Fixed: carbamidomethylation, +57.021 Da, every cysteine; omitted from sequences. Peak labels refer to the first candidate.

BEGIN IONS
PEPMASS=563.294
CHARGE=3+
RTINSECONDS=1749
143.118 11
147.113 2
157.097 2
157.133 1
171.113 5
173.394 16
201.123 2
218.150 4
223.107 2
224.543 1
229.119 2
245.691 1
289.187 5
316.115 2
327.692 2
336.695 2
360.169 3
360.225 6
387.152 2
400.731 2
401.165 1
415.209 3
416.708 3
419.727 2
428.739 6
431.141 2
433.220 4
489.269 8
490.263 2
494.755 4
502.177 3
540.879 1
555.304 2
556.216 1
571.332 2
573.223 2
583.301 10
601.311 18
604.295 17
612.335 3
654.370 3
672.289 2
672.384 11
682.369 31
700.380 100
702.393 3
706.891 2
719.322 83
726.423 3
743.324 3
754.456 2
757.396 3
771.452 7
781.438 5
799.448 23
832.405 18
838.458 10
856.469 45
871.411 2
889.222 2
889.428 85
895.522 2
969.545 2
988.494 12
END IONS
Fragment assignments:
y1 +K	147.113
y2 +A	218.150
y3 +A	289.187
y4 +A	360.225
y5 +E	489.269
y6 +D	604.295
y7 +D	719.322
y7(2+)	360.169
y8 +L	832.405
y8(2+)	416.708
y9 +G	889.428
y10 +V	988.494
y10(2+)	494.755
b3 +EFR	433.220
b5 +PA	601.311
b6 +V	700.380
b7 +V	799.448
b8 +G	856.469
b8(2+)	428.739
b9 +L	969.545
y2-NH3	201.123
y9-H2O	871.411
b3-H2O	415.209
b5-H2O	583.301
b6-H2O	682.369
b7-H2O	781.438
b8-H2O	838.458
a6	672.384
a7	771.452
internal AV-CO	143.118
internal VG	157.097
internal AV	171.113
internal LD	229.119
internal DEA	316.115
internal DEAA	387.152
internal GLDD	401.165
internal DDEA	431.141
Match: EFRPAVVGLDDEAAAK
Reliability: confident, 99%
Modified residues: none | Elemental formula: C74H118N20O25 | Calculated mass: 1686.8577 Da | Intensity explained: 89% | Protein: 1-deoxy-D-xylulose 5-phosphate reductoisomerase (dxr, A0A0D8FWS6) | Taxon: Ferrimicrobium acidiphilum | Neutral mass: 1686.860 Da | Order taken from the database: E1-R3, P4-A5

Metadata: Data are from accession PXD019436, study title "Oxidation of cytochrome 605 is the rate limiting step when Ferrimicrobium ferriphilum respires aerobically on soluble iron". The sample analysed here came from Ferrimicrobium acidiphilum DSM 19497. Recorded for this sample: run type: fraction series; strain: DSM 19497; material: cells; fraction: basic reverse phase fraction 06. Peptides were generated by digestion with trypsin. Instrument: Orbitrap Fusion; fragmentation: HCD.